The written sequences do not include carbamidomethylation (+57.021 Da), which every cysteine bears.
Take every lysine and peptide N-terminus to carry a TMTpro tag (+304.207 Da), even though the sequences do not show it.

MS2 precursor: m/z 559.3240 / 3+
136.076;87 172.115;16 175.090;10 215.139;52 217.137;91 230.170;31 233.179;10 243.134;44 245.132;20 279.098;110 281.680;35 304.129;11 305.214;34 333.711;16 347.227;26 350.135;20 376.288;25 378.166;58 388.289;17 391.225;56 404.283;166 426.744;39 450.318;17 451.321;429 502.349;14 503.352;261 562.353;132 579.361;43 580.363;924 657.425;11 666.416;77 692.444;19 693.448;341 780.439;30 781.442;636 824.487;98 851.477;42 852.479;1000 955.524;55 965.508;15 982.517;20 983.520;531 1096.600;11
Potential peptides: {"VVYDAMIEK": 0.99}
Modifications: only the fixed ones; Precursor error: -0.6 ppm; Intensity explained: 93%; Bonds covered: 8 of 8; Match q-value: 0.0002; Protein: Receptor-type tyrosine-protein phosphatase zeta (Ptprz1, B9EKR1); Stretches of unproven order: none
Fragment ions:
451.321	y1
580.363	y2
693.448	y3
347.227	y3^2
824.487	y4
404.283	b1
503.352	b2
666.416	b3
781.442	b4
852.479	b5
983.520	b6
1096.600	b7
562.353	y2-H2O
281.680	y2-H2O^2
965.508	b6-H2O
376.288	a1
955.524	a6
215.139	int(IE-CO)
217.137	int(MI-CO)
243.134	int(IE)
245.132	int(MI)
279.098	int(YD)
350.135	int(YDA)
378.166	int(VYD)
136.076	immonium Y
305.214	whole tag

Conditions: Sample source (organism): Mus musculus. Sample details: extract: streptavidin-enriched biotinylated proteins; fraction: fraction 5. The proteins underwent trypsin digestion. These are HCD spectra.